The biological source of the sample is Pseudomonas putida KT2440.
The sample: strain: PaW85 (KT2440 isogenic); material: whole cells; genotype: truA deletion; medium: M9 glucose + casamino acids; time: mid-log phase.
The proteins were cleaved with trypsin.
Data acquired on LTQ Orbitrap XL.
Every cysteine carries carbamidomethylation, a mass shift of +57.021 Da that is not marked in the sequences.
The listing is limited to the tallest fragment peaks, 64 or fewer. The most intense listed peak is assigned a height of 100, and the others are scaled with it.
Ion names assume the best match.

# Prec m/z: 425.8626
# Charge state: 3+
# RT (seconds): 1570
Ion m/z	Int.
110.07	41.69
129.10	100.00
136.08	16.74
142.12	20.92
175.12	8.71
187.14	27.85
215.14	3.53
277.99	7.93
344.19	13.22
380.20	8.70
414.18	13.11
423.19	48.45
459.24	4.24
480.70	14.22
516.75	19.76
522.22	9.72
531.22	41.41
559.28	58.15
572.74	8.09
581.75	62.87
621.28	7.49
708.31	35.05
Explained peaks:
y1 175.12
y5 621.28
y6 708.31
y7 2+ 423.19
y8 2+ 480.70
y9 2+ 531.22
y10 2+ 581.75
b2 215.14
y7-H2O 2+ 414.18
y9-H2O 2+ 522.22
y10-H2O 2+ 572.74
a2 187.14
H immonium 110.07
Best candidate: LTTDHSQCTGR
Probability: 0.99
Chemical formula: C49H82N18O20S | Theoretical neutral mass: 1274.5673 Da | Share of listed intensity explained: 56% | Cleavages seen: 7 of 10 | Species: Pseudomonas putida | Precursor neutral mass: 1274.566 Da | Order not shown by the fragments: Q7-G10